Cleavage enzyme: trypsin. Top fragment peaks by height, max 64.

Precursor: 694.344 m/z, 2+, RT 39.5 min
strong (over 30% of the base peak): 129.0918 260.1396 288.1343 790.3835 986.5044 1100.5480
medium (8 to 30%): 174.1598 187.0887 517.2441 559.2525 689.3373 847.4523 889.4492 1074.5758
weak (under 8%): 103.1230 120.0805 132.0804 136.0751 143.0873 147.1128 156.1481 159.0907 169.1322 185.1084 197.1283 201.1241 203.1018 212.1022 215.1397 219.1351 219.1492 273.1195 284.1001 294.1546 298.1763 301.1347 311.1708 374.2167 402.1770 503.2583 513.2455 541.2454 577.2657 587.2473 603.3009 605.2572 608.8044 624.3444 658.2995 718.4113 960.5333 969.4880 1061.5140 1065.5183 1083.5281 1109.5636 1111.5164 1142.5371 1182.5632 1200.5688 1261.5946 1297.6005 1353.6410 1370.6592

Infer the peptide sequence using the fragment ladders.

Precursor (2+) at m/z 694.344: neutral mass 1386.673 Da.

For the y series, read from the C-terminus and start from water plus a proton (19.018):
y? 374.2167: +355.1989 = an unresolved gap
y? 503.2583: +129.0416 = E
y? 689.3373: +186.0790 = W
y? 790.3835: +101.0462 = T
y? 889.4492: +99.0657 = V
y? 986.5044: +97.0552 = P
y? 1100.5480: +114.0436 = N
Taking the last y ion from MH+ leaves 287.13 = a gap, perhaps M + R, or T + W

In the b series, reading runs from the N-terminus and begins at a proton (1.007):
b2 288.1343: +287.1270 = a gap, perhaps M + R, or T + W
b3 402.1770: +114.0427 = N
b? 1142.5371: +740.3601 = an unresolved gap
Step from the final b ion to the whole peptide (MH+ - H2O): 227.13 = a gap, perhaps A + R, or L/I + N, or Q + V

From b 1142.5371, y 374.2167 and the neutral mass: 128.07 = Q

Result: (287.1270 Da)NPVTWEQ(227.13 Da), incomplete where a mass is shown.

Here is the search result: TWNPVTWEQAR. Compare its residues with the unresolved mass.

- TW: calculated 287.127, observed 287.1270
- AR: calculated 227.138, observed 227.13
Its calculated mass is 1386.668 Da, and the precursor gives 1386.673.

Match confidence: secure
Fragment matches: y(3) (374.22), y(4) (503.26), y(5) (689.34), y(6) (790.38), y(7) (889.45), y(8) (986.50), y(9) (1100.55), b(2) (288.13), b(3) (402.18), b(9) (1142.54), y(8)-NH3 (969.49), y(9)-NH3 (1083.53), a(2) (260.14), int(PV-CO) (169.13), int(PV) (197.13), int(VT) (201.12), int(NP) (212.10), int(PVT) (298.18), int(NPV) (311.17), immonium W (159.09)